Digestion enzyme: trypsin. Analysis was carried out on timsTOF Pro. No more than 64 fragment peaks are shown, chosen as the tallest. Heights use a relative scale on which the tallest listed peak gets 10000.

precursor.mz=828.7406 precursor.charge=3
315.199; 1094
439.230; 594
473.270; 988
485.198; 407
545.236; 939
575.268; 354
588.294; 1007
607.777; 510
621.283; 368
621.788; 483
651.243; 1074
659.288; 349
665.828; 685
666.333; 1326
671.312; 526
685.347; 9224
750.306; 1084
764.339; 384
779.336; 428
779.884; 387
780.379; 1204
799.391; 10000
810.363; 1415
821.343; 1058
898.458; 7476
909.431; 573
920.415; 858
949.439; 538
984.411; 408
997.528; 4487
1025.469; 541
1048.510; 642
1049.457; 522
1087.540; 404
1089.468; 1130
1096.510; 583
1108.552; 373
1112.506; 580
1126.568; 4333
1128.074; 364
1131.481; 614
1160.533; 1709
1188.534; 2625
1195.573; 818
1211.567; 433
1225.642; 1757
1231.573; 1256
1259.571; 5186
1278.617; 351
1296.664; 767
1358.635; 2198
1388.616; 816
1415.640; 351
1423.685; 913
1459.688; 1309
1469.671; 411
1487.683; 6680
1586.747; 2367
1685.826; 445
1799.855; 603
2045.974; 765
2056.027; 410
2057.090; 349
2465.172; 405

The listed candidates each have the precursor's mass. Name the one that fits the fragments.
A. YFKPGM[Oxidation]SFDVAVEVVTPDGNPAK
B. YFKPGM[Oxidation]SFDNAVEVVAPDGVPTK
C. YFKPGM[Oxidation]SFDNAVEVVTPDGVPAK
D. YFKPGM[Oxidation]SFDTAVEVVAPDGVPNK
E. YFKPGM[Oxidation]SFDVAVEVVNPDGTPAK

E, i.e. YFKPGM[Oxidation]SFDVAVEVVNPDGTPAK.

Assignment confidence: very high
Ions assigned: y3 (315.20); b3 (439.23); y5 (473.27); b9²⁺ (545.24); y6 (588.29); b11-H2O²⁺ (621.28); b11-H2O²⁺+i (621.79); PGM[Oxidation]SFD internal (651.24); b12-NH3²⁺ (671.31); y7 (685.35); y8 (799.39); y9 (898.46); y10 (997.53); b9-CH4SO (1025.47); y21²⁺ (1087.54); b9 (1089.47); y11-H2O (1108.55); y11 (1126.57); b22-H2O²⁺ (1160.53); b10 (1188.53); b11-CH4SO (1195.57); y12 (1225.64); a11 (1231.57); b11 (1259.57); y13 (1296.66); b12 (1358.64); b13-CH4SO (1423.69); a13 (1459.69); b13-H2O (1469.67); b13 (1487.68); b14 (1586.75); b15 (1685.83); b16 (1799.86); y20 (2045.97)